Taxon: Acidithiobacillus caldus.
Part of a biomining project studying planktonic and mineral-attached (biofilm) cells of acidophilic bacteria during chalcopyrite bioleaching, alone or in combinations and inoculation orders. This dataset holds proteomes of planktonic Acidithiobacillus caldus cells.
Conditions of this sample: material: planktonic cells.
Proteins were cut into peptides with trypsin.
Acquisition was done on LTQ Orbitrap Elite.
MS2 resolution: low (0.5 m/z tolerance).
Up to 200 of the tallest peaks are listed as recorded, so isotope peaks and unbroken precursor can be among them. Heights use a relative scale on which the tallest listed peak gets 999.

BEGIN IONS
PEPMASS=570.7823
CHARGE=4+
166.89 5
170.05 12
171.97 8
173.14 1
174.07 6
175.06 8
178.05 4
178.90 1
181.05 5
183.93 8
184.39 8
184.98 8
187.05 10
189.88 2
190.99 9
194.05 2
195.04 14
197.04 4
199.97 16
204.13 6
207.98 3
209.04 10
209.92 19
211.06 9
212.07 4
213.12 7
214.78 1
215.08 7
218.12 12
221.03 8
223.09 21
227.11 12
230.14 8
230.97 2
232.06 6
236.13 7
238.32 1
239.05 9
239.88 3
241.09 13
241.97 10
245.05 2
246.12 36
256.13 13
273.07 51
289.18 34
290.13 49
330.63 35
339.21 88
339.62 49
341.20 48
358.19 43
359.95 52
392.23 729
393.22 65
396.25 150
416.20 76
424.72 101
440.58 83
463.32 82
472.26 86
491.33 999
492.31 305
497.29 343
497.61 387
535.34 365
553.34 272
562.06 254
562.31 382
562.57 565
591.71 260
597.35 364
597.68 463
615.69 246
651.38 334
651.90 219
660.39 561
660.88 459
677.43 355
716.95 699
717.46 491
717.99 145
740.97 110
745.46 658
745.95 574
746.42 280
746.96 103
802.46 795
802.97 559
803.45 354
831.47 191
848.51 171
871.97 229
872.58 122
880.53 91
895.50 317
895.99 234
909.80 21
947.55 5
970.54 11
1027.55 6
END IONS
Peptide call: RHGLDNYRGYSLGNWVCAAK (prob. 99%)
Modifications: none | Theoretical neutral mass: 2279.1018 Da | Precursor error: -0.7 ppm | Observed mass: 2279.100 Da | Order not fixed by the main ion series: R1-D5, N6-S11, A18-K20
Annotated peaks: 289.18 y3 | 392.23 y4 | 491.33 y5 | 246.12 y5++ | 677.43 y6 | 339.21 y6++ | 396.25 y7++ | 848.51 y8 | 424.72 y8++ | 290.13 b5++ | 660.39 b11++ | 716.95 b12++ | 745.46 b13++ | 497.61 b13+++ | 802.46 b14++ | 895.50 b15++ | 831.47 y8-NH3 | 535.34 b9++ or b14+++ | 597.35 b15+++ or y11-H2O++ | 393.22 y4 13C | 492.31 y5 13C